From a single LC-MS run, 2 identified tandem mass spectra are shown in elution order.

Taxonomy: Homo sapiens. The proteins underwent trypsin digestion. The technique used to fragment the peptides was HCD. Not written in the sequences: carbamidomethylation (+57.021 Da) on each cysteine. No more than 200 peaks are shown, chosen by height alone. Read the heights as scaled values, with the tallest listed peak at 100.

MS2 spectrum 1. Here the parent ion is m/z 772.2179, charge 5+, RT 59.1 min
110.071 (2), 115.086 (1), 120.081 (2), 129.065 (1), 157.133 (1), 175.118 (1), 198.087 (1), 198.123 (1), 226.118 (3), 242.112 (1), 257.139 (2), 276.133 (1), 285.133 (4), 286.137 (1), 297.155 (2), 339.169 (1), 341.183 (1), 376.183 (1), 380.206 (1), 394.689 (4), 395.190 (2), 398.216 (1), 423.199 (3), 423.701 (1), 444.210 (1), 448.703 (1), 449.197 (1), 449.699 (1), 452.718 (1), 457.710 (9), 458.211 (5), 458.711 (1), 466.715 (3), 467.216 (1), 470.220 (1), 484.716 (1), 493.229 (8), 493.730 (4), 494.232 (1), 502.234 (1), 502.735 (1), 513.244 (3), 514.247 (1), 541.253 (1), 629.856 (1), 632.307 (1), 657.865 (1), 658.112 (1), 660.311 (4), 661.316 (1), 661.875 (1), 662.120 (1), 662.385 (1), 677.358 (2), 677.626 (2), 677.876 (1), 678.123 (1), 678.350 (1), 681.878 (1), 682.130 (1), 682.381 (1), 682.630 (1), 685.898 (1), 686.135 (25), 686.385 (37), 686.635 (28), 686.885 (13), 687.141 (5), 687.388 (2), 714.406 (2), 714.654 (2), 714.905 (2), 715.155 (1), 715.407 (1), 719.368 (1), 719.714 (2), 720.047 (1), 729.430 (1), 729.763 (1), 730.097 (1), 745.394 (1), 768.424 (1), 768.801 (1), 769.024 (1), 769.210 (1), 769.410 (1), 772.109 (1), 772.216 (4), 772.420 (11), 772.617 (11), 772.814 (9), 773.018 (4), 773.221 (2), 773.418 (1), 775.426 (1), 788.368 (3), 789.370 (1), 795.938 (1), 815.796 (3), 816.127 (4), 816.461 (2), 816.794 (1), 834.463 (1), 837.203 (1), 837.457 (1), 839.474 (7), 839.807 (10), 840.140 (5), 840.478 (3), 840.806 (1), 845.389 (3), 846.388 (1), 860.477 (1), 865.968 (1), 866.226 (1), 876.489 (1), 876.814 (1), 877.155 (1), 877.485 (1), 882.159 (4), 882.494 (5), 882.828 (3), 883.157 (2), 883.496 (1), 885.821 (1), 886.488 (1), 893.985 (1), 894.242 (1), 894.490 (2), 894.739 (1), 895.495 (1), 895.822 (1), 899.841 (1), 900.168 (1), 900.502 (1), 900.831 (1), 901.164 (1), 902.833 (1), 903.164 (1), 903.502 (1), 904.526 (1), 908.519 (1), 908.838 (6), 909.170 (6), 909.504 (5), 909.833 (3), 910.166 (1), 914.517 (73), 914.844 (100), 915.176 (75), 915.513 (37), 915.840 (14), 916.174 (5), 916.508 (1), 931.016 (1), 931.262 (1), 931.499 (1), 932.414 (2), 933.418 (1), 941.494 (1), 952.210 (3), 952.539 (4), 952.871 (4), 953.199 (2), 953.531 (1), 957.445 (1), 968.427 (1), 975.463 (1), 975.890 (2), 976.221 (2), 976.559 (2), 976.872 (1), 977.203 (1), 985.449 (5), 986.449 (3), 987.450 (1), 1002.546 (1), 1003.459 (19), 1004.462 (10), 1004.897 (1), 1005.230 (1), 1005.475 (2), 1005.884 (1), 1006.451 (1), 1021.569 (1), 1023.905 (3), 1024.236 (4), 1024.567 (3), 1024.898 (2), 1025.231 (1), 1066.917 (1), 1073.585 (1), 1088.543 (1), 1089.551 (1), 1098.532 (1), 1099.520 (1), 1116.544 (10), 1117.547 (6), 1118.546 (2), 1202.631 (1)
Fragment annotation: imm. H at 110.071, imm. F at 120.081, y1+ at 175.118, int PQ-CO at 198.123, int PQ at 226.118, a2+ at 257.139, int FQ at 276.133, b2+ at 285.133, b2+ isotope at 286.137, int PQA at 297.155, int FLD at 376.183, b3-H2O+ at 380.206, b6++ at 394.689, b6++ isotope at 395.190, b3+ at 398.216, b7++ at 423.199, b7++ isotope at 423.701, b8-H2O++ at 457.710, b8-H2O++ isotope at 458.211, b8-H2O++ 2nd isotope at 458.711, b8++ at 466.715, b8++ isotope at 467.216, b9-H2O++ at 493.229, b9-H2O++ isotope at 493.730, b9-H2O++ 2nd isotope at 494.232, b9++ at 502.234, b9++ isotope at 502.735, b4+ at 513.244, b4+ isotope at 514.247, b5+ at 660.311, b5+ isotope at 661.316, y19+++ at 729.430, y19+++ isotope at 729.763, y19+++ 2nd isotope at 730.097, p^5 at 772.216, p^5 isotope at 772.420, p^5 2nd isotope at 772.617, p^5 3rd isotope at 772.814, y7+ at 775.426, b6+ at 788.368, b6+ isotope at 789.370, y21+++ at 815.796, y21+++ isotope at 816.127, y21+++ 2nd isotope at 816.461, y21+++ 3rd isotope at 816.794, y22+++ at 839.474, y22+++ isotope at 839.807, y22+++ 2nd isotope at 840.140, y22+++ 3rd isotope at 840.478, b7+ at 845.389, b7+ isotope at 846.388, y23+++ at 882.159, y23+++ isotope at 882.494, y23+++ 2nd isotope at 882.828, y23+++ 3rd isotope at 883.157, y24+++ at 914.517, y24+++ isotope at 914.844, y24+++ 2nd isotope at 915.176, y24+++ 3rd isotope at 915.513, y25+++ at 952.210, y25+++ isotope at 952.539, y25+++ 2nd isotope at 952.871, y25+++ 3rd isotope at 953.199, a9+ at 975.463, y26+++ at 975.890, y26+++ isotope at 976.221, y26+++ 2nd isotope at 976.559, b9-H2O+ at 985.449, b9-H2O+ isotope at 986.449, b9-H2O+ 2nd isotope at 987.450, b9+ at 1003.459, b9+ isotope at 1004.462, y27+++ at 1004.897, y27+++ isotope at 1005.230, b9+ 2nd isotope at 1005.475, y28+++ at 1023.905, y28+++ isotope at 1024.236, y28+++ 2nd isotope at 1024.567, y28+++ 3rd isotope at 1024.898, a10+ at 1088.543, a10+ isotope at 1089.551, b10-H2O+ at 1098.532, b10-NH3+ at 1099.520, b10+ at 1116.544, b10+ isotope at 1117.547, b10+ 2nd isotope at 1118.546
ID: HFLDFQGSAIPQAMQKLVVTRLSPNFREAVTLSR [highly likely, 90%]
Molecular formula: C173H278N50O48S | Monoisotopic mass: 3856.0570 Da | Backbone bonds with an ion: 15 of 33 | Measured neutral mass: 3856.053 Da

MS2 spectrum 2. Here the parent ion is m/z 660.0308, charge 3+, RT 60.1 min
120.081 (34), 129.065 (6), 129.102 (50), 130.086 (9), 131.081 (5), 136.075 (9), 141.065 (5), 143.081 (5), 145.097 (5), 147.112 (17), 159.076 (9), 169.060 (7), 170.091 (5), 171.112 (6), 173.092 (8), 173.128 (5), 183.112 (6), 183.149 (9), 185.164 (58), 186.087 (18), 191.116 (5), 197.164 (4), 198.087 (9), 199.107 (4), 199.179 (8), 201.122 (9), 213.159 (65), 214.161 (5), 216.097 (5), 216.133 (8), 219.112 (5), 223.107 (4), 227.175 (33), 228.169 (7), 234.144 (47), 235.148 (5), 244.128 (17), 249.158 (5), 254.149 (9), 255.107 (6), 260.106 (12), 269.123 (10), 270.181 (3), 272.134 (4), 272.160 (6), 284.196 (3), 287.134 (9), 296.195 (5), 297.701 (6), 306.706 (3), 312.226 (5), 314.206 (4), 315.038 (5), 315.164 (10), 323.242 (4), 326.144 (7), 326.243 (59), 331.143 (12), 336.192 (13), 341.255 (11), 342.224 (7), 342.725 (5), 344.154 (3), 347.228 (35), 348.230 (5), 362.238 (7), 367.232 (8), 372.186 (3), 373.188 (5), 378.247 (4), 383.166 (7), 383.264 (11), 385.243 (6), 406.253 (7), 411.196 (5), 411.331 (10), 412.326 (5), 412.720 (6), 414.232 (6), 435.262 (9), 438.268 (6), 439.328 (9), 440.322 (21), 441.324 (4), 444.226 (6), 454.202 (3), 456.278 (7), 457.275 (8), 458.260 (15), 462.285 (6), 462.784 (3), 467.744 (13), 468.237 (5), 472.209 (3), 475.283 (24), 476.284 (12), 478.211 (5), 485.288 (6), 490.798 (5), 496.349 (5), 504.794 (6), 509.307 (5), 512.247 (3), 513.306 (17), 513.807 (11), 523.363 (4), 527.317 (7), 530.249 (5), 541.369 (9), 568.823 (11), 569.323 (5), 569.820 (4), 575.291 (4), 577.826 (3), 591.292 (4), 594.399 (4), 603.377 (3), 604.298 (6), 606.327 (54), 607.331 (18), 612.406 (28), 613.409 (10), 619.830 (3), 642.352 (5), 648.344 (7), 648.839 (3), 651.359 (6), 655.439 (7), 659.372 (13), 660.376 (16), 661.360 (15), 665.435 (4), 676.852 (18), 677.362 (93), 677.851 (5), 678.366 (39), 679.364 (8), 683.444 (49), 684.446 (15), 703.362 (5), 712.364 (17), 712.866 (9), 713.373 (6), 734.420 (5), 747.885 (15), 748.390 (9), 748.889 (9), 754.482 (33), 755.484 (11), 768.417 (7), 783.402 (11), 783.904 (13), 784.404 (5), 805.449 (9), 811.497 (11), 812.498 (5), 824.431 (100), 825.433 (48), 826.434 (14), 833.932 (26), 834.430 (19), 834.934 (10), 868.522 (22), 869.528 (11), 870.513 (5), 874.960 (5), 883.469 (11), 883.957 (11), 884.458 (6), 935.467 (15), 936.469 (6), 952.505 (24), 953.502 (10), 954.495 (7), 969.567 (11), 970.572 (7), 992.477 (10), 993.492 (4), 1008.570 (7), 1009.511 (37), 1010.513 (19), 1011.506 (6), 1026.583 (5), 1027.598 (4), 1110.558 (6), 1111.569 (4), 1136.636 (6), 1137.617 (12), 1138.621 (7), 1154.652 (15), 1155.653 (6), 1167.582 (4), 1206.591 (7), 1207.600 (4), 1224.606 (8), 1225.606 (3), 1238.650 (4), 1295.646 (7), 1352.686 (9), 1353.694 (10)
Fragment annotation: imm. F at 120.081, int AG at 129.065, y1-H2O+ at 129.102, y1-NH3+ at 130.086, int GT-CO at 131.081, int GT-H2O at 141.065, int AA at 143.081, int TA-CO at 145.097, y1+ at 147.112, int GT at 159.076, int TA at 173.092, int VT-CO at 173.128, int VT-H2O at 183.112, int VL-CO at 185.164, int GQ at 186.087, int FA-CO at 191.116, int GGT-H2O at 198.087, int VT at 201.122, int VL at 213.159, int VL isotope at 214.161, int GGT at 216.097, y2-H2O+ at 216.133, int FA at 219.112, b2+ at 228.169, y2+ at 234.144, y2+ isotope at 235.148, int TAA at 244.128, int VTA-H2O at 254.149, int MQ at 260.106, int TGQ-H2O at 269.123, int VTA at 272.160, int TGQ at 287.134, int LVT-H2O at 296.195, b6-H2O++ at 297.701, b6++ at 306.706, int VLV at 312.226, int LVT at 314.206, int TAAA at 315.164, b3-H2O+ at 323.242, int AMQ at 331.143, b3+ at 341.255, b7++ at 342.224, b7++ isotope at 342.725, int GTGQ at 344.154, y3+ at 347.228, y3+ isotope at 348.230, int MQL at 373.188, int LVTA at 385.243, b9++ at 406.253, a4+ at 412.326, y7++ at 412.720, b4+ at 440.322, b4+ isotope at 441.324, int AMQL at 444.226, y4-H2O+ at 457.275, y4-NH3+ at 458.260, y8-H2O++ at 467.744, y8-NH3++ at 468.237, y4+ at 475.283, y4+ isotope at 476.284, int QFAM at 478.211, b11++ at 485.288, b12-H2O++ at 504.794, b5-H2O+ at 523.363, b5+ at 541.369, b13-H2O++ at 568.823, b13-H2O++ isotope at 569.323, b13-H2O++ 2nd isotope at 569.820, y11-H2O++ at 575.291, b13++ at 577.826, b6-H2O+ at 594.399, y12-NH3++ at 604.298, y5+ at 606.327, y5+ isotope at 607.331, b6+ at 612.406, b6+ isotope at 613.409, b14-H2O++ at 642.352, b14++ at 651.359, b7-H2O+ at 665.435, y6+ at 677.362, y6+ isotope at 678.366, y6+ 2nd isotope at 679.364, b7+ at 683.444, b7+ isotope at 684.446, b8+ at 754.482, b8+ isotope at 755.484, b9+ at 811.497, b9+ isotope at 812.498, y7+ at 824.431, y7+ isotope at 825.433, y7+ 2nd isotope at 826.434, b10+ at 868.522, b10+ isotope at 869.528, y8-NH3+ at 935.467, y8-NH3+ isotope at 936.469, b11+ at 969.567, b11+ isotope at 970.572, y9-NH3+ at 992.477, b12-H2O+ at 1008.570, y9+ at 1009.511, y9+ isotope at 1010.513, b12+ at 1026.583, y10+ at 1110.558, y10+ isotope at 1111.569, b13-H2O+ at 1136.636, b13-NH3+ at 1137.617, b13-NH3+ isotope at 1138.621, b13+ at 1154.652, b13+ isotope at 1155.653, y11+ at 1167.582, y12-H2O+ at 1206.591, y12-H2O+ isotope at 1207.600, y12+ at 1224.606, y12+ isotope at 1225.606, y13+ at 1295.646
ID: KVLVTAAAGGTGQFAMQLSK [highly likely, 90%]
Molecular formula: C87H148N24O26S | Monoisotopic mass: 1977.0717 Da | Backbone bonds with an ion: 18 of 19 | Measured neutral mass: 1977.071 Da